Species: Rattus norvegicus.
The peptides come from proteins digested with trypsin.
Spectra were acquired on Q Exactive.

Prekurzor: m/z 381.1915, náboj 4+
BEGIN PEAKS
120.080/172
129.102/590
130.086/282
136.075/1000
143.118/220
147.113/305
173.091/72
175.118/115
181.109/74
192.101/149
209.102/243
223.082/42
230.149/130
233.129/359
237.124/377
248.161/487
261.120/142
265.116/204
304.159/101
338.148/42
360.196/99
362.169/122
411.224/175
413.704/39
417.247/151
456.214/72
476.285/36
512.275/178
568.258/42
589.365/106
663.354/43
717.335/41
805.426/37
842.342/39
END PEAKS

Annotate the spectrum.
{"147.113": "y1", "248.161": "y2", "411.224": "y3", "512.275": "y4", "805.426": "y7", "261.120": "b2", "362.169": "b3", "717.335": "b6", "456.214": "b8^2", "129.102": "y1-H2O", "130.086": "y1-NH3", "230.149": "y2-H2O", "233.129": "a2", "181.109": "internal HA-CO", "209.102": "internal HA", "237.124": "internal YT-CO", "265.116": "internal YT", "120.080": "immonium F", "136.075": "immonium Y"}

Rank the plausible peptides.
PYTFHAHGVTYTK - 99%

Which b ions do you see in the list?
b2, b3, b6 and b8.

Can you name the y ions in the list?
y1, y2, y3, y4 and y7.

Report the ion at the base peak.
At m/z 136.075: immonium Y, corresponding to the immonium ion of tyrosine.

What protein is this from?
Ceruloplasmin (Cp, P13635), residues 116 to 128.